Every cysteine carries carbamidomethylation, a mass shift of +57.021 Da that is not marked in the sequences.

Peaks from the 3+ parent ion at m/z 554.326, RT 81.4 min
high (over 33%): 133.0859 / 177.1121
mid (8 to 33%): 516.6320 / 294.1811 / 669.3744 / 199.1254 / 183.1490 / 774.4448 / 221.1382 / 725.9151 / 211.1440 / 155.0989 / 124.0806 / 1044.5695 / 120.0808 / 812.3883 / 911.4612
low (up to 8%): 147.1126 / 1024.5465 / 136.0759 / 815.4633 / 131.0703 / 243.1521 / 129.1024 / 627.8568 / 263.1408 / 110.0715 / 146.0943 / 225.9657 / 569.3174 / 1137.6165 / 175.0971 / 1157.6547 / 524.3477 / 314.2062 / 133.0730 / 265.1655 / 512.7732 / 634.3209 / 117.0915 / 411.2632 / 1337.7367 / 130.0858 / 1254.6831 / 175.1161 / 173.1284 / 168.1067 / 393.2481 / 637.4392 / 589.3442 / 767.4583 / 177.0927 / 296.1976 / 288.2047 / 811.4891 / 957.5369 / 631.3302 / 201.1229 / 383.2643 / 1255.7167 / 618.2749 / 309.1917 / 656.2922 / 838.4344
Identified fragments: y1 = 147.1126 | y2 = 294.1811 | y6 = 656.2922 | y8 = 812.3883 | y9 = 911.4612 | y10 = 1024.5465 | y10^2 = 512.7732 | y11 = 1137.6165 | y11^2 = 569.3174 | y13 = 1337.7367 | y13^2 = 669.3744 | y14^2 = 725.9151 | y15^2 = 774.4448 | y15^3 = 516.6320 | b2 = 211.1440 | b4 = 411.2632 | b5 = 524.3477 | b6 = 637.4392 | y1-H2O = 129.1024 | y1-NH3 = 130.0858 | b4-H2O = 393.2481 | a2 = 183.1490 | a4 = 383.2643 | internal LSI-H2O = 296.1976 | internal LSI = 314.2062 | Imm-F = 120.0808
Shortlist: {"LPLSIIIVGVGPADFK, carrying a sodium ion in place of a proton (+21.982 Da) at an undetermined site": 0.90}

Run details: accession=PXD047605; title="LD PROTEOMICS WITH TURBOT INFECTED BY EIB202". Source organism: Scophthalmus maximus. Peptides were produced with trypsin as the protease. Recorded with HCD fragmentation (instrument: Q Exactive HF).